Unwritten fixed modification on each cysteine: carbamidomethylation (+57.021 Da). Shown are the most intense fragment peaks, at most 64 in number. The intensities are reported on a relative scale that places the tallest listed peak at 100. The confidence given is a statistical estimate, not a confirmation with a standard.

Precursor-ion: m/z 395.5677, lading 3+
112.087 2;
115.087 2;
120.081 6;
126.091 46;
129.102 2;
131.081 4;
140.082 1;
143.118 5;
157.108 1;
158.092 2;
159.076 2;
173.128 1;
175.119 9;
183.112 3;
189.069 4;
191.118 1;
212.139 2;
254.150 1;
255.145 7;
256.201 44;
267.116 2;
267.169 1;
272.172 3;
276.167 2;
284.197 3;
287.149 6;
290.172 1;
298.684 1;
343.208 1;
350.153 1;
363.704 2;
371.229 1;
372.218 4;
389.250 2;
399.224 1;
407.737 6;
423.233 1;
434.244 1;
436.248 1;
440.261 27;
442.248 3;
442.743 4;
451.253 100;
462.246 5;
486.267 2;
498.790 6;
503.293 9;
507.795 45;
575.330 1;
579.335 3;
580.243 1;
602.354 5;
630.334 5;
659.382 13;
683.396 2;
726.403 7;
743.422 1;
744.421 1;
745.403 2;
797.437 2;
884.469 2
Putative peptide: [Acetyl]-KLSAFRPAPR
How sure: 0.99
Modified residues: acetylation on the N-terminus
Calculated mass: 1183.6826 Da
Error: -1.1 ppm
Explained intensity: 72%
Protein match: Pyrroline-5-carboxylate reductase 1, mitochondrial (PYCR1, P32322)
Location: 107-116
Neutral mass: 1183.681 Da
Assignments: 175.119: y1 +R; 272.172: y2 +P; 343.208: y3 +A; 440.261: y4 +P; 298.684: y5(2+) +R; 372.218: y6(2+) +F; 407.737: y7(2+) +A; 451.253: y8(2+) +S; 507.795: y9(2+) +L; 284.197: b2 +[Acetyl]-KL; 371.229: b3 +S; 157.108: y1-18; 158.092: y1-17; 255.145: y2-17; 423.233: y4-17; 579.335: y5-17; 290.172: y5-17(2+); 726.403: y6-17; 363.704: y6-17(2+); 797.437: y7-17; 399.224: y7-17(2+); 884.469: y8-17; 442.248: y8-18(2+); 442.743: y8-17(2+); 498.790: y9-18(2+); 267.169: b2-17; 143.118: a1; 256.201: a2; 131.081: internal SA-28; 159.076: internal SA; 462.246: internal SAFR; 112.087: R-17 immonium; 120.081: F immonium

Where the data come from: The sample analysed here came from Homo sapiens. Enzyme: trypsin. These are HCD spectra.